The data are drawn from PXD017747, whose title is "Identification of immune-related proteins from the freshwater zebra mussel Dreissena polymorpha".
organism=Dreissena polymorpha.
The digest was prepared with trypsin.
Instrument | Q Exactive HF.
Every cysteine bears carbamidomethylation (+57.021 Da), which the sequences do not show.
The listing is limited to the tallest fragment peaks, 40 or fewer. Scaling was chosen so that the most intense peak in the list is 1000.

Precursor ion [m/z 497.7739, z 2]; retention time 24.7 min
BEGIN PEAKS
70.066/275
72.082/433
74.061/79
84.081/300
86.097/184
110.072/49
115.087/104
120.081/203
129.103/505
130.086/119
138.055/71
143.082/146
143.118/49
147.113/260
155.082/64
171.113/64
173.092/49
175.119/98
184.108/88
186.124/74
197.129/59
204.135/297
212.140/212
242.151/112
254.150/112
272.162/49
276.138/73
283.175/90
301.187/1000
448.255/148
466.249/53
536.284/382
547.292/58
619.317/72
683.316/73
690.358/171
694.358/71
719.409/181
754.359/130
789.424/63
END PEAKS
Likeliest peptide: M[+15.9949]KGTIFPGK
Confidence: almost certain, 99%
PTMs: oxidation on M1
Theoretical neutral mass: 993.5317 Da
Share of listed intensity explained: 66%
Cleavages seen: 5 of 8
Assigned peaks: y1 = 147.113 | y2 = 204.135 | y3 = 301.187 | y4 = 448.255 | y7 = 719.409 | b2 = 276.138 | b5 = 547.292 | b6 = 694.358 | y1-18 = 129.103 | y1-17 = 130.086 | y2-18 = 186.124 | y3-18 = 283.175 | b2-64 = 212.140 | int. PG = 155.082 | int. GTI-18 = 254.150 | int. GTI = 272.162 | immonium P = 70.066 | immonium T = 74.061 | immonium K-17 = 84.081 | immonium L/I = 86.097 | immonium F = 120.081